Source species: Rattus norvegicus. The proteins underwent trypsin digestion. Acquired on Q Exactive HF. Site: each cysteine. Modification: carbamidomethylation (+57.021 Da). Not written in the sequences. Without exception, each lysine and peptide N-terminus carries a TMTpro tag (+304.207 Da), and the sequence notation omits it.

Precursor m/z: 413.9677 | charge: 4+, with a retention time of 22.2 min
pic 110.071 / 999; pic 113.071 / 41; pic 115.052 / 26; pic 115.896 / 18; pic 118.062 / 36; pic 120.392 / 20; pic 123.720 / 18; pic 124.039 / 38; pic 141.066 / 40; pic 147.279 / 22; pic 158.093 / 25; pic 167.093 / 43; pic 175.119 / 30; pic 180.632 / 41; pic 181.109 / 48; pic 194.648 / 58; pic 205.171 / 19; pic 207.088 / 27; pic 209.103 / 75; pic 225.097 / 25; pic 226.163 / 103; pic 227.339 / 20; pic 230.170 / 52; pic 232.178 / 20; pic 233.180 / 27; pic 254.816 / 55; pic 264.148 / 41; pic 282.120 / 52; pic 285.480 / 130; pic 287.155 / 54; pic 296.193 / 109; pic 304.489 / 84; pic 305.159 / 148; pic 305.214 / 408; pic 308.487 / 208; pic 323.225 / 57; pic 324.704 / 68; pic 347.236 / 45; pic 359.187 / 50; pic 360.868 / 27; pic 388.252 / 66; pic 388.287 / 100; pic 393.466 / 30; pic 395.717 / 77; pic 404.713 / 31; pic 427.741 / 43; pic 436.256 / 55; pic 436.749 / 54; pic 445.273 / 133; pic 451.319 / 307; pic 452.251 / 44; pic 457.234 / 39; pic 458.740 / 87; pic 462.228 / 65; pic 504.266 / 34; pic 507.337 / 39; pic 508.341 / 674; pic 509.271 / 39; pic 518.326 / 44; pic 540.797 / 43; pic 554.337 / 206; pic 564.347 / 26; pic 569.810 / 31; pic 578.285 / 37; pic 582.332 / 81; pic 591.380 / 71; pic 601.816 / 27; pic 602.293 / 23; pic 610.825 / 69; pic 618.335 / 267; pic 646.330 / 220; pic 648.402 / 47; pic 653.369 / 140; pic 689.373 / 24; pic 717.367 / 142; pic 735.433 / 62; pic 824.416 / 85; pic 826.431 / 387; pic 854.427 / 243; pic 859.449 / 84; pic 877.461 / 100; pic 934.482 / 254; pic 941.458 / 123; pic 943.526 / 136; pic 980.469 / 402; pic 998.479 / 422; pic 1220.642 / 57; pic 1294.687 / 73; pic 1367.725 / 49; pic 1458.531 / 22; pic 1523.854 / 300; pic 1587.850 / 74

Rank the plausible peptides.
{"M(+15.99)GHAHSGM(+15.99)GK": "99%"}

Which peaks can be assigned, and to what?
110.071 [imm H], 181.109 [internal HA-CO], 207.088 [internal HS-H2O], 209.103 [internal HA], 225.097 [internal HS], 226.163 [y1++], 282.120 [internal HSG], 285.480 [b5+++], 305.214 [tag ion], 359.187 [b4++], 445.273 [b2-CH4SO], 451.319 [y1], 452.251 [b1], 462.228 [b6-H2O++], 504.266 [y7++], 508.341 [y2], 509.271 [b2], 582.332 [b3-CH4SO], 591.380 [y3-CH4SO], 618.335 [a3], 646.330 [b3], 648.402 [y4-CH4SO], 653.369 [b4-CH4SO], 689.373 [a4], 717.367 [b4], 735.433 [y5-CH4SO], 826.431 [a5], 854.427 [b5], 877.461 [b6-CH4SO], 934.482 [b7-CH4SO], 941.458 [b6], 943.526 [y7-CH4SO], 980.469 [b7-H2O], 998.479 [b7]